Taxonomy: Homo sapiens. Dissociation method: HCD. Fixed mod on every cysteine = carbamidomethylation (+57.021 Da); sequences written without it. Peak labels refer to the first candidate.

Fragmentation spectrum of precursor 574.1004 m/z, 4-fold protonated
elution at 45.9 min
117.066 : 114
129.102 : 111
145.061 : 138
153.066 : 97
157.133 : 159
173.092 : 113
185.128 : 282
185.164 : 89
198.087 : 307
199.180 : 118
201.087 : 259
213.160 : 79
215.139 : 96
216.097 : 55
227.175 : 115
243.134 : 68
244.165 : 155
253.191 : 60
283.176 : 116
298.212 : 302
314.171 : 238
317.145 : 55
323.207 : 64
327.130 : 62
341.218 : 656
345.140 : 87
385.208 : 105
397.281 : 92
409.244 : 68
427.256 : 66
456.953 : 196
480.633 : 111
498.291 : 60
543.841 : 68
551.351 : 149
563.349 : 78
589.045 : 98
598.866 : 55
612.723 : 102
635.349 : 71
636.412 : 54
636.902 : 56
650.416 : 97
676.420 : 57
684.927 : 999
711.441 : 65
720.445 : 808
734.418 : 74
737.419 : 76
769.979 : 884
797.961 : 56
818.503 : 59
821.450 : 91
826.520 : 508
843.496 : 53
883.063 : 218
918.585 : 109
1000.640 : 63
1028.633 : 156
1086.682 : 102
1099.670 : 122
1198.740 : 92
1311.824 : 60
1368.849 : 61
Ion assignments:
244.165 → y2
341.218 → y3
551.351 → y5
1086.682 → y10
543.841 → y10++
1368.849 → y13
684.927 → y13++
456.953 → y13+++
720.445 → y14++
480.633 → y14+++
769.979 → y15++
826.520 → y16++
883.063 → y17++
589.045 → y17+++
918.585 → y18++
612.723 → y18+++
650.416 → y19+++
145.061 → b2
216.097 → b3
345.140 → b4
129.102 → y1-H2O
323.207 → y3-H2O
198.087 → b3-H2O
327.130 → b4-H2O
737.419 → b8-H2O
117.066 → a2
317.145 → a4
157.133 → internal LA-CO
173.092 → internal AE-CO
185.128 → internal LA
185.164 → internal LV-CO
199.180 → internal LL-CO
201.087 → internal AE
213.160 → internal LV
215.139 → internal EL-CO
227.175 → internal LL
243.134 → internal EL
283.176 → internal PGK
298.212 → internal LAL
314.171 → internal AEL
385.208 → internal AELA
397.281 → internal ALLV
427.256 → internal ELAL
Top candidate: GSAELALLVAPGKPRPGKPLPPK
Probability correct: 99%
Mods: none | Formula: C106H181N29O27 | Monoisotopic mass: 2292.3682 Da | Error: +1.9 ppm | From protein: Zinc finger protein 488 (ZNF488, Q96MN9) | Location: 70-92 | Organism: Homo sapiens | Order not shown by the fragments: G1-S2, P11-K13, P14-K18, P19-L20, P22-K23